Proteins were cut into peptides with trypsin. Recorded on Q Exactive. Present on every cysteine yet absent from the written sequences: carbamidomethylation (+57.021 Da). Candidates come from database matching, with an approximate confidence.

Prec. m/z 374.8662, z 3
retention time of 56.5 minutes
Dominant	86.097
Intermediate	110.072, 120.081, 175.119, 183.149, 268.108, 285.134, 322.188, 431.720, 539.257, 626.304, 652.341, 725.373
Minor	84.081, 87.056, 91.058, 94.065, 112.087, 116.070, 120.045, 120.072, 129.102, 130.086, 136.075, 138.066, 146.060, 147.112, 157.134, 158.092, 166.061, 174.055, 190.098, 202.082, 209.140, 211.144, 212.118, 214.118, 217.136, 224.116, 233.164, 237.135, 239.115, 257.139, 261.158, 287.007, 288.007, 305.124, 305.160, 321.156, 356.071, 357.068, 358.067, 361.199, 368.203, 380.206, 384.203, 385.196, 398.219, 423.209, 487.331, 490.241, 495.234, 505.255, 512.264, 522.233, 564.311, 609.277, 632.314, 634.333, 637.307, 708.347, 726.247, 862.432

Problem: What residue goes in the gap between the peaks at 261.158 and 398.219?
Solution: The residue matching the gap of 137.061 is histidine (H), residue mass 137.059.

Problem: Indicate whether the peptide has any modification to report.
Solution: Yes. Present: oxidation on M7.

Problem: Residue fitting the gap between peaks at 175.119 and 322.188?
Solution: The gap equals 147.069 and corresponds to phenylalanine (F), which has a residue mass of 147.068.

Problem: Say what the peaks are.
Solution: 175.119 [y1], 322.188 [y2], 725.373 [y6], 862.432 [y7], 431.720 [y7²⁺], 505.255 [y8²⁺], 261.158 [b2], 398.219 [b3], 158.092 [y1-NH3], 305.160 [y2-NH3], 637.307 [y5-NH3], 708.347 [y6-NH3], 423.209 [y7-NH3²⁺], 380.206 [b3-H2O], 233.164 [a2], 257.139 [internal FH-CO], 285.134 [internal FH], 84.081 [K-NH3 immonium], 86.097 [L/I immonium], 110.072 [H immonium], 112.087 [R-NH3 immonium], 120.081 [F immonium]

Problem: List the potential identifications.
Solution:
* IFHAGKM[+15.9949]FR, good, 95%

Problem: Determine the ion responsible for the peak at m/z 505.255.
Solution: m/z 505.255 = y8²⁺; the last 8 residues (FHAGKMFR), charge 2+.